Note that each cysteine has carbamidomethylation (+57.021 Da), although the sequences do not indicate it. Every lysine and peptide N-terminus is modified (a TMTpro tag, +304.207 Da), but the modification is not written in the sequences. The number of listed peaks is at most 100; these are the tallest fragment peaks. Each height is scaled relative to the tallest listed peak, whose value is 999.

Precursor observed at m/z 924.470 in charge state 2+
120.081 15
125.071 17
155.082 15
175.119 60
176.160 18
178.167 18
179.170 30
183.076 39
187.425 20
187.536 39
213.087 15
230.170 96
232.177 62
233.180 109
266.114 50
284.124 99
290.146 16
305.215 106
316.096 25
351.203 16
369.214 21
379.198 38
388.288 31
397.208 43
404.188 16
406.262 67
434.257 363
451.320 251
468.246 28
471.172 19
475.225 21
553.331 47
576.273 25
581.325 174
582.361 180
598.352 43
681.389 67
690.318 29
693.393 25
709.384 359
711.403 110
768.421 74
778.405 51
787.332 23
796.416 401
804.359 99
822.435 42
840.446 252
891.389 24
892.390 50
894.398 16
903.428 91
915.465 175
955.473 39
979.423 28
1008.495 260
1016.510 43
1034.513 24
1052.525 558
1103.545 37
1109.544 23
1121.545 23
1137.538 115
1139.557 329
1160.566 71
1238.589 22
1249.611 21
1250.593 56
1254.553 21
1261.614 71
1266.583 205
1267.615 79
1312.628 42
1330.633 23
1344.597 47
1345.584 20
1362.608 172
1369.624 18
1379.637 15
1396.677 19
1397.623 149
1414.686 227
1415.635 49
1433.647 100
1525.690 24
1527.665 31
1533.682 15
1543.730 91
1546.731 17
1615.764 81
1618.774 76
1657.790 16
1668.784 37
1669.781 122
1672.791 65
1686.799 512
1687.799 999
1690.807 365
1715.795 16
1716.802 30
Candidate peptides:
* EFQSPDEEMK, 0.99
Elemental formula: C68[13C]14H128N14[15N]4O27S
Theoretical neutral mass: 1846.9268 Da
Backbone bonds with an ion: 9 of 9
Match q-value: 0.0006
From protein: Splicing factor 3B subunit 1 (Sf3b1, Q99NB9)
Species: Mus musculus
Precursor neutral mass: 1846.925 Da
Stretches of unproven order: none
Peak assignments:
- 120.081: immonium F
- 213.087: int(PD)
- 305.215: intact tag
- 406.262: a(1)
- 434.257: b(1)
- 451.320: y(1)
- 471.172: int(PDEE)
- 553.331: a(2)
- 581.325: b(2)
- 582.361: y(2)
- 681.389: a(3)
- 693.393: y(3)-H2O
- 709.384: b(3)
- 711.403: y(3)
- 768.421: a(4)
- 778.405: b(4)-H2O
- 796.416: b(4)
- 822.435: y(4)-H2O
- 840.446: y(4)
- 915.465: p-H2O 2+
- 955.473: y(5)
- 1008.495: b(6)
- 1034.513: y(6)-H2O
- 1052.525: y(6)
- 1109.544: a(7)
- 1121.545: y(7)-H2O
- 1137.538: b(7)
- 1139.557: y(7)
- 1238.589: a(8)
- 1249.611: y(8)-H2O
- 1250.593: y(8)-NH3
- 1266.583: b(8)
- 1267.615: y(8)
- 1369.624: a(9)
- 1396.677: y(9)-H2O
- 1397.623: b(9)
- 1414.686: y(9)

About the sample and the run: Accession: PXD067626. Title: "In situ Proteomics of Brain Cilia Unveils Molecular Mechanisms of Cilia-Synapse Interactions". Taxon: Mus musculus. Sample conditions: extract: streptavidin-enriched biotinylated proteins; fraction: fraction 3. The proteins underwent trypsin digestion. Method used for fragmentation: HCD.